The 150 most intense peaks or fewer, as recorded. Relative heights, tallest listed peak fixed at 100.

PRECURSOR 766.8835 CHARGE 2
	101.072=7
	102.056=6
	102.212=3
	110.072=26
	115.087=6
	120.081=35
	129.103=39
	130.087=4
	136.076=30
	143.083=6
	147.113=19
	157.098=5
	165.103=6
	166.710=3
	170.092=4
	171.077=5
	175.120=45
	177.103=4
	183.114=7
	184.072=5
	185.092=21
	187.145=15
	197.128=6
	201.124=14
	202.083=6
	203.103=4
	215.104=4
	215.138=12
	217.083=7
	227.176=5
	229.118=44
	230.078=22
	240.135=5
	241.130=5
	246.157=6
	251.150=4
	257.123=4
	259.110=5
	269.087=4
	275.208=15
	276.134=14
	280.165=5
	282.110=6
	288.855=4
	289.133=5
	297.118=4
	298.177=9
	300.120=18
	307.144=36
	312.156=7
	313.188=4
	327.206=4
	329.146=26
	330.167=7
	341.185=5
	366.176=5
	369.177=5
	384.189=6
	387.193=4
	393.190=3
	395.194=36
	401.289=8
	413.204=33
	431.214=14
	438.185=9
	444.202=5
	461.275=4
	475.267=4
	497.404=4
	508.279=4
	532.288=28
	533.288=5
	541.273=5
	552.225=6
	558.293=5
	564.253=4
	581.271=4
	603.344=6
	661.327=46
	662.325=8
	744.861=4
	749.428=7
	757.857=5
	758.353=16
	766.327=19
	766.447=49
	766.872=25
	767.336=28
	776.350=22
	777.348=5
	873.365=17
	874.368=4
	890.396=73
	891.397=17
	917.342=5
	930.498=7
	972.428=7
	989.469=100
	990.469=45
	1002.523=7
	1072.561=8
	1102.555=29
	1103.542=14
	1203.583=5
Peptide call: LDTTIVNDEGQTAR
Chance of being right: 0.99
Monoisotopic mass: 1531.7478 Da | Mass error: +3.0 ppm | Explained intensity: 52% | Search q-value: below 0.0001 | Protein's organism: Neurospora crassa | Neutral mass: 1531.752 Da
Ion assignments: 175.120 -> y(1) | 246.157 -> y(2) | 475.267 -> y(4) | 532.288 -> y(5) | 661.327 -> y(6) | 776.350 -> y(7) | 890.396 -> y(8) | 989.469 -> y(9) | 1102.555 -> y(10) | 1203.583 -> y(11) | 229.118 -> b(2) | 330.167 -> b(3) | 431.214 -> b(4) | 758.353 -> y(7)-18 | 873.365 -> y(8)-17 | 972.428 -> y(9)-17 | 312.156 -> b(3)-18 | 413.204 -> b(4)-18 | 201.124 -> a(2) | 185.092 -> TT-18 internal | 187.145 -> TI-28 internal | 197.128 -> TI-18 internal | 202.083 -> ND-28 internal | 203.103 -> TT internal | 215.138 -> TI internal | 217.083 -> DT internal | 230.078 -> ND internal | 327.206 -> IVN internal | 329.146 -> VND internal | 101.072 -> Imm-Q | 102.056 -> Imm-E | 533.288 -> y(5) 13C | 662.325 -> y(6) 13C | 777.348 -> y(7) 13C | 874.368 -> y(8)-17 13C | 891.397 -> y(8) 13C | 990.469 -> y(9) 13C

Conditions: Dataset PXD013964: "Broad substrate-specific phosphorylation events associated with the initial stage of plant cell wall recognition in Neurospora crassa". The sample comes from Neurospora crassa. Cleaved with trypsin. Data were collected on Q Exactive.